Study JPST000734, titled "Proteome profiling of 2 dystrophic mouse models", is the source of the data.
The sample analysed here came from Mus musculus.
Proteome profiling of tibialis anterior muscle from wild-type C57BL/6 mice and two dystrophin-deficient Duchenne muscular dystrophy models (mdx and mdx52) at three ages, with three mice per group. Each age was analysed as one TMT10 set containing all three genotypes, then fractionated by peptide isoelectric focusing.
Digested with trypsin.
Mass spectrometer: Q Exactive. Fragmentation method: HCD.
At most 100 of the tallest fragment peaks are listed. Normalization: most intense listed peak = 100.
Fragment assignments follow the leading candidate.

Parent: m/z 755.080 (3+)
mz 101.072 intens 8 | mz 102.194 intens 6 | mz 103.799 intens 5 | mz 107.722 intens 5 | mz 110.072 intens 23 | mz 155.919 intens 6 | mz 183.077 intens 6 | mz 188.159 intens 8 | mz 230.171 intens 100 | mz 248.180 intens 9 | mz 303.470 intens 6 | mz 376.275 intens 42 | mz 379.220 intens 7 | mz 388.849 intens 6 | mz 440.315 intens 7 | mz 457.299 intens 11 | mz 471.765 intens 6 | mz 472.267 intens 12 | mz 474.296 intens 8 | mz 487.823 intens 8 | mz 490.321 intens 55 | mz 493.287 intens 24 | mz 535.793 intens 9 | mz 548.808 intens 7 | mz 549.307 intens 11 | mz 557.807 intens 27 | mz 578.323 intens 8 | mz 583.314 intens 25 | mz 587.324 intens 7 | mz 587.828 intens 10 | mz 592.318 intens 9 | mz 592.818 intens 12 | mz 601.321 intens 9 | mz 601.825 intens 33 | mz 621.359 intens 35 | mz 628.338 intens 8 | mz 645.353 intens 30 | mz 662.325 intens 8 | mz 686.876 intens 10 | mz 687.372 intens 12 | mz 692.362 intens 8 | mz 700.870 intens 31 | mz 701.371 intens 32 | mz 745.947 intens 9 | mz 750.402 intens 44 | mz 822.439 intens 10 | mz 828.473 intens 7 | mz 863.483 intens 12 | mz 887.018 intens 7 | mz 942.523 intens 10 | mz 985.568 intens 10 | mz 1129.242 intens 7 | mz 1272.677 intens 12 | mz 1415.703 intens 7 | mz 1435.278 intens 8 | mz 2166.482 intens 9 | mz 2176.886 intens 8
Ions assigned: Imm-Q = 101.072; whole tag = 230.171; y1 = 376.275; b4^2 = 379.220; b7^2 = 471.765; y2 = 490.321; b9-H2O^2 = 548.808; b9^2 = 557.807; b10-H2O^2 = 592.318; b10-NH3^2 = 592.818; b10^2 = 601.321; y3 = 621.359; b12-NH3^2 = 692.362; b12^2 = 700.870; b12^2 13C = 701.371; y4 = 750.402; b5 = 828.473; y5 = 863.483; b7 = 942.523; b11 = 1272.677
Possible identities:
- [TMT6plex]-RLEEAGGATSAQIEMNK[TMT6plex], probability 99%
PTMs: a TMT 6/10/11-plex tag on the N-terminus and a TMT 6/10/11-plex tag on K17
Elemental formula: C89[13C]8H165N25[15N]2O32S
Theoretical neutral mass: 2262.2044 Da
Explained intensity: 55%
Bond coverage: 11 of 16
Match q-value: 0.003
Cleavage: one end was not made by the enzyme
Residues whose order the peaks leave open: R1-E4, A8-T9